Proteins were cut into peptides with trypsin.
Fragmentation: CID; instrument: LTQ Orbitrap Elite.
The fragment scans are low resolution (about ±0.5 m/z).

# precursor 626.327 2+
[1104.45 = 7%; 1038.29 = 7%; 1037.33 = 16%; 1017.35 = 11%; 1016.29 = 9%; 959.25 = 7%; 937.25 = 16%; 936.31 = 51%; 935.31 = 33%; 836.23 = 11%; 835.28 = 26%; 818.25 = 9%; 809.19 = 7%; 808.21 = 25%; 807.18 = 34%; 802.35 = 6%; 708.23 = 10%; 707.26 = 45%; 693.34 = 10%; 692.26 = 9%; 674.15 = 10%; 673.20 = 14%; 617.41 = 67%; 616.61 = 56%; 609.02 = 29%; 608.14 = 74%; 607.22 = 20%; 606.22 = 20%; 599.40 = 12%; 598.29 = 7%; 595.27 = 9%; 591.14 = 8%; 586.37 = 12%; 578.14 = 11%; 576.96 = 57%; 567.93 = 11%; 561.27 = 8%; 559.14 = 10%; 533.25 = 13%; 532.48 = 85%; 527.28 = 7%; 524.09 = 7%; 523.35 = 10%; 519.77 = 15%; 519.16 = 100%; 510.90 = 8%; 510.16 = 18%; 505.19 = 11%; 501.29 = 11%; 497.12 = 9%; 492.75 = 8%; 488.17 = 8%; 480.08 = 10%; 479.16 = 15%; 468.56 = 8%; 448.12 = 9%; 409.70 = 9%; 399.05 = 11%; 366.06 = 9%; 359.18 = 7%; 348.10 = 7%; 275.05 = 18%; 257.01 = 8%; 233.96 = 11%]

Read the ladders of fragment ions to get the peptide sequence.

Precursor: m/z 626.327; charge: 2+; neutral mass: 1250.639 Da.

y series (read from the C-terminus; start 19.018, water plus a proton):
y2 275.05: +256.03 = maybe K/Q + K/Q
y4 505.19: +230.14 = a mass that would fit D + D, or E + T, or M + V
y5 606.22: +101.03 = T
y6 707.26: +101.04 = T
y7 835.28: +128.02 = K/Q
y8 936.31: +101.03 = T
y9 1037.33: +101.02 = T
Beyond the last y ion, up to the whole peptide (MH+): 214.32 = a mass that would fit D + V, or L/I + T

So far the sequence reads {214.32}TT(K/Q)TT{230.14}{256.03}, with masses in place of the unread parts.

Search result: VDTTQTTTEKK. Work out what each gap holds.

VD weighs 214.095, for the gap of 214.32.
TE weighs 230.090, for the gap of 230.14.
KK weighs 256.190, for the gap of 256.03.
The whole peptide comes to 1250.635 Da, against 1250.639 measured.

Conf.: almost certain, 99%
Fragment assignments: 257.01: y2-H2O, 275.05: y2, 399.05: b4-H2O, 468.56: y8^2+, 488.17: y4-NH3, 505.19: y4, 519.16: y9^2+, 576.96: y10^2+, 606.22: y5, 617.41: p-H2O^2+, 707.26: y6, 708.23: y6 isotope, 818.25: y7-NH3, 835.28: y7, 836.23: y7 isotope, 936.31: y8, 937.25: y8 isotope, 959.25: b9-H2O, 1037.33: y9, 1038.29: y9 isotope